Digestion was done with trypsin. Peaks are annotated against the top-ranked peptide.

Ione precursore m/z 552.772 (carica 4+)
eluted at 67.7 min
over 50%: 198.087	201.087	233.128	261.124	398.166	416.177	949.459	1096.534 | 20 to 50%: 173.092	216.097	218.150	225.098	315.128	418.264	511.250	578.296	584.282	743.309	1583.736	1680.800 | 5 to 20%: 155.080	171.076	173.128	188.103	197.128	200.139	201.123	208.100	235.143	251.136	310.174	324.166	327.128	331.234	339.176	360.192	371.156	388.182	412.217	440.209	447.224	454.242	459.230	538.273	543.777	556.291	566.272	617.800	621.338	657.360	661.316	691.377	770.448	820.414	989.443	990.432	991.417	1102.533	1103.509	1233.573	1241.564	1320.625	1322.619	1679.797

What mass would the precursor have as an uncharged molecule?
It is 2207.059 Da, since (m/z − 1.00728) × 4 gives that value.

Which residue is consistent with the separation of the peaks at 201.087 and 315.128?
For a gap of 114.041, the match is asparagine (N), with residue mass 114.043.

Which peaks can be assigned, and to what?
y2+ +AK at 218.150; y3+ +L at 331.234; y4+ +S at 418.264; y5+ +C[Carbamidomethyl] at 578.296; y6+ +L at 691.377; y7+ +E at 820.414; y8+ +E at 949.459; y9+ +F at 1096.534; y10+ +H at 1233.573; y11+ +S at 1320.625; y14+ +PYV at 1679.797; b2+ +AE at 201.087; b3+ +N at 315.128; b4+ +T at 416.177; y2-H2O+ at 200.139; y2-NH3+ at 201.123; b4-H2O+ at 398.166; b5-H2O+ at 511.250; a2+ at 173.092; a4+ at 388.182; int(NT-CO) at 188.103; int(NT-H2O) at 198.087; int(NT) at 216.097; int(SH) at 225.098; int(PY-CO) at 233.128; int(PY) at 261.124; int(VSH) at 324.166; int(PYV) at 360.192; int(PYVS) at 447.224; int(PYVSH) at 584.282

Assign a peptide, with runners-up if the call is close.
AENTIPYVSHFEELC[Carbamidomethyl]SLAK, 99%

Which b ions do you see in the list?
b2, b3 and b4.

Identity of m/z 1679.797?
m/z: 1679.797 | Ion: y14+ | Description: the last 14 residues (PYVSHFEELCSLAK), charge 1+

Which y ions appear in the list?
y2, y3, y4, y5, y6, y7, y8, y9, y10, y11 and y14.